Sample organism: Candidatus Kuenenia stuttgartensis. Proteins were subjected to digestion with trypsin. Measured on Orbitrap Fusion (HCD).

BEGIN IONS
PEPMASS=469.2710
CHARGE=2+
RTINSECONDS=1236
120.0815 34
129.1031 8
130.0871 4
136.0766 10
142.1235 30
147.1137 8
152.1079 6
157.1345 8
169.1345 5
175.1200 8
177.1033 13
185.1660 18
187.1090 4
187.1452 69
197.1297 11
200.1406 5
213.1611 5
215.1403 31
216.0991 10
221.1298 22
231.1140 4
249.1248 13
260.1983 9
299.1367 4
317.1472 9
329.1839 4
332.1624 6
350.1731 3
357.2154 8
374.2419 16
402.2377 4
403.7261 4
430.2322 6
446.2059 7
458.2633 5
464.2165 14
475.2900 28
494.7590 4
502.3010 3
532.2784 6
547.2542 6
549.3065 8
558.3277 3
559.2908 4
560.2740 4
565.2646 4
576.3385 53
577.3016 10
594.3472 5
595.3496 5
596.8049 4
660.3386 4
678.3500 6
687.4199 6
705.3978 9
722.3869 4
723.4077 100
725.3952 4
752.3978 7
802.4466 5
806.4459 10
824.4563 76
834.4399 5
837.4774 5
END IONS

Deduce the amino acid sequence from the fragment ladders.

The precursor has m/z 469.2710 and charge 2+, which gives a neutral mass of 936.527 Da.

Reading the y ions from the C-terminus, with water plus a proton (19.018) as the start:
y1 147.1137: +128.0959 = K
y2 260.1983: +113.0846 = L/I
y3 374.2419: +114.0436 = N
y4 475.2900: +101.0481 = T
y5 576.3385: +101.0485 = T
y6 723.4077: +147.0692 = F
y7 824.4563: +101.0486 = T
Between the last y ion and the whole peptide (MH+): 113.08 = L/I

For the b series, read from the N-terminus and start from a proton (1.007):
b2 215.1403: +214.1330 = a gap consistent with L/I + T
b? 678.3500: +463.2097 = an unresolved gap
From the final b ion to the whole peptide (MH+ minus water): 241.17 = a gap consistent with K + L/I

Calculated mass 936.528 Da; matched peptide ITFTTNIK. Caveat: nothing in these steps tells L from I.

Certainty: near certain
Ions assigned:
| m/z | ion |
|---|---|
| 723.4077 | y6 |
| 824.4563 | y7 |
| 187.1452 | a2 |
| 576.3385 | y5 |
| 120.0815 | F immonium |
| 215.1403 | b2 |
| 475.2900 | y4 |
| 221.1298 | internal TF-CO |
| 374.2419 | y3 |
| 464.2165 | internal FTTN |
| 249.1248 | internal TF |
| 197.1297 | b2-H2O |
| 216.0991 | internal TN |
| 806.4459 | y7-H2O |
| 705.3978 | y6-H2O |
| 317.1472 | internal TTN |
| 260.1983 | y2 |
| 129.1031 | y1-H2O |
| 357.2154 | y3-NH3 |
| 147.1137 | y1 |
| 678.3500 | b6 |
| 332.1624 | internal TFT-H2O |
| 430.2322 | internal TTNI |
| 458.2633 | y4-NH3 |
| 329.1839 | internal TNI |
| 660.3386 | b6-H2O |
| 403.7261 | y7-H2O^2 |
| 130.0871 | y1-NH3 |
| 299.1367 | internal TTN-H2O |
| 231.1140 | internal TF-H2O |
| 558.3277 | y5-H2O |
| 350.1731 | internal TFT |